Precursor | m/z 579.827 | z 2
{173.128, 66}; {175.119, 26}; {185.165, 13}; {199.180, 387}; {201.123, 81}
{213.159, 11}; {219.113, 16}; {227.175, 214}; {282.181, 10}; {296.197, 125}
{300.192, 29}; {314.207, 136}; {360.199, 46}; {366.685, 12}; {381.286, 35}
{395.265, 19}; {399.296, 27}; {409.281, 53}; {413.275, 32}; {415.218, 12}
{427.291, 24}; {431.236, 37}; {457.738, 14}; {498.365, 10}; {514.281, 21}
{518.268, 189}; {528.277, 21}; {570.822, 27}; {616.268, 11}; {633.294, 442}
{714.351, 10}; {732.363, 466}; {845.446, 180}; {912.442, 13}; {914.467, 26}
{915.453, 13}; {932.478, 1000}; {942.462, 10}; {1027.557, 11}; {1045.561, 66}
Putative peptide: LLSLVDSAGQR
Estimated confidence: 0.99
Modified residues: none | Molecular formula: C49H87N15O17 | Calculated mass: 1157.6404 Da | Cleavages seen: 9 of 10 | From protein: E3 ubiquitin-protein ligase RNF213 (RNF213, Q63HN8) | Residues whose order the peaks leave open: G9-Q10
Ion assignments: 173.128 (internal LS-CO) | 175.119 (y1+) | 185.165 (internal LV-CO) | 199.180 (a2+) | 201.123 (internal LS) | 213.159 (internal LV) | 227.175 (b2+) | 282.181 (internal SLV-H2O) | 296.197 (b3-H2O+) | 300.192 (internal SLV) | 314.207 (b3+) | 360.199 (y3+) | 366.685 (y7++) | 399.296 (a4+) | 409.281 (b4-H2O+) | 413.275 (internal LSLV) | 415.218 (internal SLVD) | 427.291 (b4+) | 431.236 (y4+) | 457.738 (y9-H2O++) | 514.281 (y10-H2O++) | 518.268 (y5+) | 570.822 (parent-H2O++) | 616.268 (y6-NH3+) | 633.294 (y6+) | 714.351 (y7-H2O+) | 732.363 (y7+) | 845.446 (y8+) | 914.467 (y9-H2O+) | 915.453 (y9-NH3+) | 932.478 (y9+) | 1027.557 (y10-H2O+) | 1045.561 (y10+)

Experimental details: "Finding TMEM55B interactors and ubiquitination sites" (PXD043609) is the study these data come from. Species: Homo sapiens. Conditions of this sample: strain: U2OS; material: cells; genotype: overexpression of TMEM55B-GFP; extract: GFP immunoprecipitation, gel bands. Protease: trypsin. The instrument was Orbitrap Fusion Lumos, and the fragmentation method was HCD.